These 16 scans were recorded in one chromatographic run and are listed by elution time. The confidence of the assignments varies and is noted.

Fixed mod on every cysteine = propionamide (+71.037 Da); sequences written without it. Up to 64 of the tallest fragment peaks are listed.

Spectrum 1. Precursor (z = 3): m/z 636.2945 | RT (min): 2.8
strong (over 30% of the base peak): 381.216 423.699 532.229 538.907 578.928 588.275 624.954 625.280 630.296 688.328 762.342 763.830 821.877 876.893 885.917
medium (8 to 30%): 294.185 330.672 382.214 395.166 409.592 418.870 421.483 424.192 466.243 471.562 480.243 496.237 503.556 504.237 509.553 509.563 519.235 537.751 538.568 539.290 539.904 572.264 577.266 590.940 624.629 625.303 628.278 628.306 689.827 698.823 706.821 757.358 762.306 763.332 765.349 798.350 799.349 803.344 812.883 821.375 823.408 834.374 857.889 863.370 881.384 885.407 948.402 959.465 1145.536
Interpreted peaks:
| m/z | ion |
|---|---|
| 294.19 | y2 |
| 381.22 | y3 |
| 395.17 | b3 |
| 423.70 | b7 2+ |
| 480.24 | b8 2+ |
| 496.24 | y4 |
| 532.23 | b4 |
| 537.75 | b9 2+ |
| 625.28 | y5 |
| 630.30 | precursor-H2O 3+ |
| 688.33 | y12 2+ |
| 762.34 | y6 |
| 763.83 | b13 2+ |
| 798.35 | b14-H2O 2+ |
| 821.38 | y14 2+ |
| 821.88 | y14 2+ iso1 |
| 876.89 | y15-NH3 2+ |
| 885.41 | y15 2+ |
| 948.40 | y8 |
| 959.47 | b8 |
| 1145.54 | b10 |
Match: HQEHKGEIDAHEDSFK (99%)
Calculated monoisotopic mass: 1905.8606 Da | Precursor mass error: +0.6 ppm

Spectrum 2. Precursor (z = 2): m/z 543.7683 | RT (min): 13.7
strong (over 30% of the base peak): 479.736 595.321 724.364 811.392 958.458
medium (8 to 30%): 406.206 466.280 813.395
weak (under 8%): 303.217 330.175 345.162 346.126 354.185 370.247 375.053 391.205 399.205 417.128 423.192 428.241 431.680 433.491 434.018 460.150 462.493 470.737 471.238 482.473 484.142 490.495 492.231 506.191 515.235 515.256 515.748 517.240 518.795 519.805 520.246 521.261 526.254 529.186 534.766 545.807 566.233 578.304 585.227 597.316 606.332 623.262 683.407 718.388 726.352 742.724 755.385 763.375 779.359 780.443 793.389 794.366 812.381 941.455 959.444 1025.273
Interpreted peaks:
| m/z | ion |
|---|---|
| 303.22 | y2 |
| 345.16 | b4-H2O |
| 346.13 | int. SEE |
| 406.21 | y6 2+ |
| 466.28 | y3 |
| 470.74 | y7-H2O 2+ |
| 471.24 | y7-H2O 2+ iso1 |
| 479.74 | y7 2+ |
| 515.26 | y8 2+ |
| 534.77 | precursor-H2O 2+ |
| 578.30 | y4-NH3 |
| 595.32 | y4 |
| 724.36 | y5 |
| 793.39 | y6-H2O |
| 794.37 | y6-NH3 |
| 811.39 | y6 |
| 958.46 | y7 |
Match: GAFSEEYKR (99%)
Calculated monoisotopic mass: 1085.5142 Da | Precursor mass error: +7.2 ppm

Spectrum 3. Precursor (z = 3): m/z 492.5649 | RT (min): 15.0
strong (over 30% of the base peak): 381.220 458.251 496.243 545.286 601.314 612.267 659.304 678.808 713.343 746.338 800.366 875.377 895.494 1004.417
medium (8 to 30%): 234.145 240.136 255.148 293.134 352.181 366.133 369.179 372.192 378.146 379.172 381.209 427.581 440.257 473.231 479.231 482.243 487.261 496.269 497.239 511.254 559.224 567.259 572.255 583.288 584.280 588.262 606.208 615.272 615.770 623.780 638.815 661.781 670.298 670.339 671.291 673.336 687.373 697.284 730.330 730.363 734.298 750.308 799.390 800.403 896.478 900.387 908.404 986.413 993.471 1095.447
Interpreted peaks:
| m/z | ion |
|---|---|
| 234.15 | y2 |
| 381.21 | y3 |
| 496.24 | y4 |
| 583.29 | b5-H2O |
| 615.27 | y10-NH3 2+ |
| 615.77 | y10-NH3 2+ iso1 |
| 623.78 | y10 2+ |
| 659.30 | y5 |
| 678.81 | y11-H2O 2+ |
| 730.33 | b6 |
| 746.34 | y6 |
| 875.38 | y7 |
| 986.41 | y8-H2O |
| 1004.42 | y8 |
| 1095.45 | b9 |
Match: TQNKEESYDFSK (99%)
Calculated monoisotopic mass: 1474.6576 Da | Precursor mass error: +10.3 ppm

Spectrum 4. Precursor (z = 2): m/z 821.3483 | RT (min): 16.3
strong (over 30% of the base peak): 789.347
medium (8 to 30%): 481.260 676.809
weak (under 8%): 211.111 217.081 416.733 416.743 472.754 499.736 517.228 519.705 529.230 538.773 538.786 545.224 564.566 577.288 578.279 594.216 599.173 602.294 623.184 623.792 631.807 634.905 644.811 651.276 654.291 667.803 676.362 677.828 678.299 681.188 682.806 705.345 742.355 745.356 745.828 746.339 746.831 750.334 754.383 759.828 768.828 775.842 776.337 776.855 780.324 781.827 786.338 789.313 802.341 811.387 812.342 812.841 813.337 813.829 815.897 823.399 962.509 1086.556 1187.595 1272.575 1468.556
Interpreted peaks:
| m/z | ion |
|---|---|
| 416.73 | y7 2+ |
| 481.26 | y8 2+ |
| 538.77 | y9 2+ |
| 577.29 | y5 |
| 644.81 | y11-CH4SO 2+ |
| 667.80 | y11-H2O 2+ |
| 676.36 | y6 |
| 676.81 | y11 2+ |
| 681.19 | b5 |
| 789.35 | precursor-CH4SO 2+ |
| 812.34 | precursor-H2O 2+ |
| 812.84 | precursor-NH3 2+ |
| 813.34 | precursor-NH3 2+ iso1 |
Match: CDM[Oxidation]EDERVVSSER (99%)
Calculated monoisotopic mass: 1640.6770 Da | Precursor mass error: +3.1 ppm

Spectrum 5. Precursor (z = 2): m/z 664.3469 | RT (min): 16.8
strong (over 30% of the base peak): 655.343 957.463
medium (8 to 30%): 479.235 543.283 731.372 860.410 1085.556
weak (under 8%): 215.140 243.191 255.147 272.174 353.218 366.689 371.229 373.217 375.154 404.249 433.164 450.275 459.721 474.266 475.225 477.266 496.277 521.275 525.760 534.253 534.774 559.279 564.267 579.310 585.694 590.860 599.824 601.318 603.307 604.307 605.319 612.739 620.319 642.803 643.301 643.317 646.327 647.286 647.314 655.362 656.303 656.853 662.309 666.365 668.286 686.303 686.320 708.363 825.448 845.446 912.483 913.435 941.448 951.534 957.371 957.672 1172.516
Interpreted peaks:
| m/z | ion |
|---|---|
| 215.14 | a2 |
| 255.15 | y2-NH3 |
| 272.17 | y2 |
| 353.22 | b3-H2O |
| 371.23 | b3 |
| 373.22 | y3 |
| 450.28 | b4-H2O |
| 474.27 | y4 |
| 479.24 | y8 2+ |
| 534.77 | y9-NH3 2+ |
| 543.28 | y9 2+ |
| 579.31 | b5-H2O |
| 599.82 | y10 2+ |
| 603.31 | y5 |
| 655.34 | precursor-H2O 2+ |
| 686.30 | int. PEQETT |
| 708.36 | b6-NH3 |
| 731.37 | y6 |
| 860.41 | y7 |
| 957.46 | y8 |
| 1085.56 | y9 |
Match: ELKPEQETTPR (99%)
Calculated monoisotopic mass: 1326.6779 Da | Precursor mass error: +1.0 ppm

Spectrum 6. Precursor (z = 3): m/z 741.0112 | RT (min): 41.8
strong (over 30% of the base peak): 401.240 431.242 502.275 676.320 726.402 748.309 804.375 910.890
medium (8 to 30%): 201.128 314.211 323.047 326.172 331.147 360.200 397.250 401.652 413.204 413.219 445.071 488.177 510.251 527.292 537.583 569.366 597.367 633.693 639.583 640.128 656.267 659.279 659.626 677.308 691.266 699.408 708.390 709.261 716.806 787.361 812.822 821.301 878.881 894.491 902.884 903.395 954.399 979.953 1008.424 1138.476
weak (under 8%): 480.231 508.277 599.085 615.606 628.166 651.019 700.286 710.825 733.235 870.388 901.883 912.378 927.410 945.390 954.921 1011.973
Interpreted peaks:
| m/z | ion |
|---|---|
| 314.21 | b3 |
| 326.17 | int. PVE |
| 360.20 | y3 |
| 401.24 | b4 |
| 413.20 | int. SPVE |
| 431.24 | y4 |
| 502.28 | y5 |
| 569.37 | a6 |
| 597.37 | b6 |
| 656.27 | y11 2+ |
| 676.32 | y6 |
| 691.27 | y12-NH3 2+ |
| 708.39 | b7-H2O |
| 726.40 | b7 |
| 748.31 | y13 2+ |
| 787.36 | y7-NH3 |
| 804.38 | y7 |
| 812.82 | y14 2+ |
| 901.88 | y16-H2O 2+ |
| 910.89 | y16 2+ |
| 945.39 | y17-H2O 2+ |
| 954.40 | y17 2+ |
| 1008.42 | y9 |
Match: TVLSPVEPSCEGM[Oxidation]QCAAGQR (99%)
Calculated monoisotopic mass: 2219.9973 Da | Precursor mass error: +6.5 ppm

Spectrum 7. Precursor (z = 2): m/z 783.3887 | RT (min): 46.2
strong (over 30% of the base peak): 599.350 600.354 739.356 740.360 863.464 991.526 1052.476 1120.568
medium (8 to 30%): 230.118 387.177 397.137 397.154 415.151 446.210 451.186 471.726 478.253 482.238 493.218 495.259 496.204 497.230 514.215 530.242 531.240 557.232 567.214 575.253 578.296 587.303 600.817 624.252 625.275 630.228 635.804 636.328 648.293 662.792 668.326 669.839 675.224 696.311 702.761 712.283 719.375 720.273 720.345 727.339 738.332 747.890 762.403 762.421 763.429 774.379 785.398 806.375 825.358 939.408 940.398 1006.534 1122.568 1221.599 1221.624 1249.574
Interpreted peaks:
| m/z | ion |
|---|---|
| 446.21 | b4 |
| 557.23 | b5-H2O |
| 575.25 | b5 |
| 599.35 | y5 |
| 762.42 | y6 |
| 774.38 | precursor-H2O 2+ |
| 863.46 | y7 |
| 991.53 | y8 |
| 1120.57 | y9 |
| 1221.60 | y10 |
Match: GCLTEQTYPEVVR (99%)
Calculated monoisotopic mass: 1564.7555 Da | Precursor mass error: +4.7 ppm

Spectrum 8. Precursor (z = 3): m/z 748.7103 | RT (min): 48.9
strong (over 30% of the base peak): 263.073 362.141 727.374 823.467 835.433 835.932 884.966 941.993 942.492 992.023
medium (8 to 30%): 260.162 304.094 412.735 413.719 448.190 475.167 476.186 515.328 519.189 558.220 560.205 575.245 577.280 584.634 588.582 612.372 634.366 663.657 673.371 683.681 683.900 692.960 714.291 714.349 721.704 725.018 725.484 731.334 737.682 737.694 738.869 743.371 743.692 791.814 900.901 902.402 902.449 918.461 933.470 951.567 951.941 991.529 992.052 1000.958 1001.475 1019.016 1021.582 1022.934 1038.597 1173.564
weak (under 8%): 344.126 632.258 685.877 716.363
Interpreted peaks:
| m/z | ion |
|---|---|
| 263.07 | b2 |
| 344.13 | b3-H2O |
| 362.14 | b3 |
| 448.19 | a4 |
| 476.19 | b4 |
| 515.33 | y5 |
| 519.19 | int. CETN |
| 558.22 | b5-NH3 |
| 575.25 | b5 |
| 612.37 | y6 |
| 683.90 | y13 2+ |
| 727.37 | precursor-CH4SO 3+ |
| 823.47 | y8 |
| 835.43 | y15 2+ |
| 835.93 | y15 2+ iso1 |
| 884.97 | y16 2+ |
| 933.47 | y17-NH3 2+ |
| 941.99 | y17 2+ |
| 942.49 | y17 2+ iso1 |
| 951.57 | y9 |
| 991.53 | y18 2+ |
| 992.02 | y18 2+ iso1 |
| 1021.58 | y10-NH3 |
| 1038.60 | y10 |
Match: DM[Oxidation]VNVCETNLSKPNPPSLAK (99%)
Calculated monoisotopic mass: 2243.0926 Da | Precursor mass error: +7.3 ppm

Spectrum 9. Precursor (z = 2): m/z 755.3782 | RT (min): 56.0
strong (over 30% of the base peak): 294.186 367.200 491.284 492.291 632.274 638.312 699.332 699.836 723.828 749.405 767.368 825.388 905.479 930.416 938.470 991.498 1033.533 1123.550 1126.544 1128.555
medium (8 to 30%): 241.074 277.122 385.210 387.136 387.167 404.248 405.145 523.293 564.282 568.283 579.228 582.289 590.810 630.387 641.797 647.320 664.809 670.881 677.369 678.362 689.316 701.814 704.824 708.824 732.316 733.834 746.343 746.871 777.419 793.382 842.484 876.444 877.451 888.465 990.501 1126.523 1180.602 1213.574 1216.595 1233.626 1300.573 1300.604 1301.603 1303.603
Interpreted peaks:
| m/z | ion |
|---|---|
| 582.29 | y9-NH3 2+ |
| 590.81 | y9 2+ |
| 630.39 | y5 |
| 777.42 | y6 |
| 888.47 | y7-NH3 |
| 905.48 | y7 |
| 1033.53 | y8 |
| 1180.60 | y9 |
Match: EAEFQQM[Oxidation]LEQLK (60%) or EAEFQQM[Oxidation]IEQLK (25%)
I/L variants: identical fragment masses.
Probably mixed in: LPSSPVYEDAASFK, 2+, precursor 755.88. Ions: b4 385.21, y5 523.29, y6 638.31, y10 1126.54, y11 1213.57, y12 1300.60

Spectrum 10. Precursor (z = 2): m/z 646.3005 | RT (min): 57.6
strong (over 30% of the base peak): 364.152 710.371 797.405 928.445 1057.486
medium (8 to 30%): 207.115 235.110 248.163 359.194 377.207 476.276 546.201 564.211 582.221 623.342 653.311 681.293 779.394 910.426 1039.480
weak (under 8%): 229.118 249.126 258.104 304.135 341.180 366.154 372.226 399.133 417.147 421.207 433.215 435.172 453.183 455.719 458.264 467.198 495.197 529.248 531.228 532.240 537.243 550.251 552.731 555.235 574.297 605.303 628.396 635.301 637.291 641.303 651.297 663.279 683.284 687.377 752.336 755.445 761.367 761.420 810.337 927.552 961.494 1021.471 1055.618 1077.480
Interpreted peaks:
| m/z | ion |
|---|---|
| 207.12 | a2 |
| 229.12 | int. VE |
| 235.11 | b2 |
| 248.16 | y2 |
| 359.19 | y3-H2O |
| 364.15 | b3 |
| 377.21 | y3 |
| 421.21 | int. SSFV |
| 453.18 | int. MSSF |
| 455.72 | y8-H2O 2+ |
| 458.26 | y4-H2O |
| 467.20 | a4 |
| 476.28 | y4 |
| 495.20 | b4 |
| 529.25 | y9 2+ |
| 564.21 | b5-H2O |
| 582.22 | b5 |
| 623.34 | y5 |
| 637.29 | precursor-H2O 2+ |
| 710.37 | y6 |
| 779.39 | y7-H2O |
| 797.41 | y7 |
| 910.43 | y8-H2O |
| 928.45 | y8 |
| 1039.48 | y9-H2O |
| 1057.49 | y9 |
Match: SFEMSSFVETK (99%)
Calculated monoisotopic mass: 1290.5802 Da | Precursor mass error: +4.8 ppm

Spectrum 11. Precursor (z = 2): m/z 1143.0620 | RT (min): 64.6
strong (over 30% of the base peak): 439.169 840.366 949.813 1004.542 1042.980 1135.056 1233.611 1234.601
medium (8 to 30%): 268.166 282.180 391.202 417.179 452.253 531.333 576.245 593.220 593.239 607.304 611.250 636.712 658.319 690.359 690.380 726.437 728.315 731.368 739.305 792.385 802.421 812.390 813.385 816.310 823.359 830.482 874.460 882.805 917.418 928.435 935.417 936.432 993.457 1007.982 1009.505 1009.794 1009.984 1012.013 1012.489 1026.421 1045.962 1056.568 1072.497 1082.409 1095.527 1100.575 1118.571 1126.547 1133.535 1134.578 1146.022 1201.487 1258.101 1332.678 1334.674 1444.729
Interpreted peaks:
| m/z | ion |
|---|---|
| 439.17 | b3 |
| 593.24 | b5-H2O |
| 611.25 | b5 |
| 658.32 | y13-NH3 2+ |
| 739.31 | b6 |
| 830.48 | y8 |
| 840.37 | b7 |
| 935.42 | b8-H2O |
| 936.43 | b8-NH3 |
| 1004.54 | y10 |
| 1100.58 | y11-H2O |
| 1118.57 | y11 |
| 1233.61 | y12 |
| 1332.68 | y13 |
Match: YTCTAQTIVDNSSASADLVVR (90%)
Calculated monoisotopic mass: 2284.1005 Da | Precursor mass error: +3.9 ppm

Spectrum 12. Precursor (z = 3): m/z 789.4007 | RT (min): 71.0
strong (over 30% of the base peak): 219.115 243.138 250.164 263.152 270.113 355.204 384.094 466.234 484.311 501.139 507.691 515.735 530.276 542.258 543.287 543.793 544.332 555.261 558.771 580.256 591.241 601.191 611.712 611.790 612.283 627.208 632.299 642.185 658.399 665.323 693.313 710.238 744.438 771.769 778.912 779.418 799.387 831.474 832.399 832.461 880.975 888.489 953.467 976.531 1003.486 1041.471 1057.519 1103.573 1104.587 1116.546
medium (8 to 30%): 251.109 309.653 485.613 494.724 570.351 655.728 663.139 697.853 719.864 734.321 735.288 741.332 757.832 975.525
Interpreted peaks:
| m/z | ion |
|---|---|
| 543.29 | y11-H2O 2+ |
| 543.79 | y11-H2O 2+ iso1 |
| 744.44 | y7 |
| 831.47 | y8 |
| 832.40 | b7 |
| 888.49 | y9 |
| 975.53 | y10 |
| 1003.49 | y19-H2O 2+ |
| 1103.57 | y11 |
| 1116.55 | b10 |
Match: IQTQM[Oxidation]DVVNAFQSGSSIQGALR (90%)
Calculated monoisotopic mass: 2365.1696 Da | Precursor mass error: +4.5 ppm

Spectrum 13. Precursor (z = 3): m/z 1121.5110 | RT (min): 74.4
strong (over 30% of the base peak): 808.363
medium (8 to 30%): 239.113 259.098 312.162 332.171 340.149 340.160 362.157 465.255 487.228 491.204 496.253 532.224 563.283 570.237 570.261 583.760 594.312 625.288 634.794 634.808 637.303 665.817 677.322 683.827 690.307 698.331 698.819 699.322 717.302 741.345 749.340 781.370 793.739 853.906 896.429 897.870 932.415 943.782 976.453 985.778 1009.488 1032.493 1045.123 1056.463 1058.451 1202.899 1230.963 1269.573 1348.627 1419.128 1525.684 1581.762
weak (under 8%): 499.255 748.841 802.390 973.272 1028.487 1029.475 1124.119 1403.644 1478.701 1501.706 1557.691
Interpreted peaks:
| m/z | ion |
|---|---|
| 340.16 | int. PGGGA |
| 362.16 | y3 |
| 491.20 | y4 |
| 563.28 | b5 |
| 677.32 | b7 |
| 802.39 | y7 |
| 808.36 | b8 |
Match: LYQSAGGMPGGM[Oxidation]PGGFPGGGAPPSGGASSGPTIEEVD (60%)

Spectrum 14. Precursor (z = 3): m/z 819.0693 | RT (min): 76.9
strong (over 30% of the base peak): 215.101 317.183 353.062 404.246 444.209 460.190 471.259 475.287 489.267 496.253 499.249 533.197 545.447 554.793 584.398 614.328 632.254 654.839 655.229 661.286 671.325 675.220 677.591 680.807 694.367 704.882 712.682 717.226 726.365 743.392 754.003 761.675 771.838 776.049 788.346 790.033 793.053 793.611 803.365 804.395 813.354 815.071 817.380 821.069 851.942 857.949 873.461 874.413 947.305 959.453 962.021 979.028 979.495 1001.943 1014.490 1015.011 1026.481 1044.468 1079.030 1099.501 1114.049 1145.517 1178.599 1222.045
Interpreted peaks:
| m/z | ion |
|---|---|
| 471.26 | a5 |
| 499.25 | b5 |
| 743.39 | y14 2+ |
| 1014.49 | y19 2+ |
| 1114.05 | y21 2+ |
Match: DLAQAPDMQGGHAVLIASEEQFK (60%)

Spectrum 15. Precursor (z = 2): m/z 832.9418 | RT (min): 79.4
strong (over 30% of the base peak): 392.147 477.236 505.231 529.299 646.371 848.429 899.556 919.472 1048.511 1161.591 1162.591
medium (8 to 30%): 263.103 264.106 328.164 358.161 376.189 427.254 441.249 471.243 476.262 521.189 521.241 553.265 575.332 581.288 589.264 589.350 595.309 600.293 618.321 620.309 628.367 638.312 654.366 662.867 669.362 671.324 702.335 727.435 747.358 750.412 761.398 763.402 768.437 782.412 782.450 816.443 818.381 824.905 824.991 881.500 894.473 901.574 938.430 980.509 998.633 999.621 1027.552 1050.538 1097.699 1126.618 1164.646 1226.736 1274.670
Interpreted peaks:
| m/z | ion |
|---|---|
| 521.24 | b5-H2O |
| 529.30 | y5 |
| 620.31 | b6-H2O |
| 628.37 | y6 |
| 638.31 | b6 |
| 654.37 | y12-NH3 2+ |
| 662.87 | y12 2+ |
| 727.44 | y7 |
| 938.43 | b8 |
| 1027.55 | y9 |
| 1126.62 | y10 |
Match: [Gln->pyro-Glu]-QTQPTVNWVVPVADK (90%)
Calculated monoisotopic mass: 1663.8570 Da | Precursor mass error: +7.2 ppm
Probably mixed in: FDEILEASDGIMVAR, 2+, precursor 833.41. Ions: b2 263.10, b3 392.15, y4 476.26, b4 505.23, y5 589.35, y6 646.37, b6 747.36, y7 761.40, y8 848.43, y9 919.47, y10 1048.51, y11 1161.59, y12 1274.67

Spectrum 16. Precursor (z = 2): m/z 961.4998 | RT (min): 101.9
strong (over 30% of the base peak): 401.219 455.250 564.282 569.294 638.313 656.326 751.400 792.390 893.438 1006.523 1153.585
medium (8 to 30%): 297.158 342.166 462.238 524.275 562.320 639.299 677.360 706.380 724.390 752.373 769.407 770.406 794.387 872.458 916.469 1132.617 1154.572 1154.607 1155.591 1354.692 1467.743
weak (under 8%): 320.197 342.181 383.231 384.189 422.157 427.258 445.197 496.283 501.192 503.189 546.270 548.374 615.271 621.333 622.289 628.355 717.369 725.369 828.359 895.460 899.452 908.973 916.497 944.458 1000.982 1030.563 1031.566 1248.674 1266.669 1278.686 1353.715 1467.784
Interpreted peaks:
| m/z | ion |
|---|---|
| 569.29 | b4 |
| 638.31 | b5-H2O |
| 639.30 | b5-NH3 |
| 656.33 | b5 |
| 677.36 | y11 2+ |
| 717.37 | y12-NH3 2+ |
| 725.37 | y6 |
| 751.40 | b6-H2O |
| 752.37 | b6-NH3 |
| 769.41 | b6 |
| 1153.59 | y9 |
| 1248.67 | y10-H2O |
| 1266.67 | y10 |
| 1353.72 | y11 |
Match: RWEPSLNWKTTVNYK (70%) or WREPSLNWKTTVNYK (5%)
The order of two neighbouring residues is in doubt.

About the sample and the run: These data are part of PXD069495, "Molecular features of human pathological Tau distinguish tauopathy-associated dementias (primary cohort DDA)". Organism: Homo sapiens. Cortex homogenised, sarkosyl-insoluble fraction isolated by ultracentrifugation, FASP trypsin digestion with acrylamide alkylation, C18 desalting; nanoElute C18 90 min gradient on timsTOF Pro in DDA-PASEF mode. Experimental condition: material: cerebral cortex; clinical group: Alzheimer disease; extract: sarkosyl-insoluble fraction. The protease here was trypsin. Analysis was carried out on timsTOF Pro.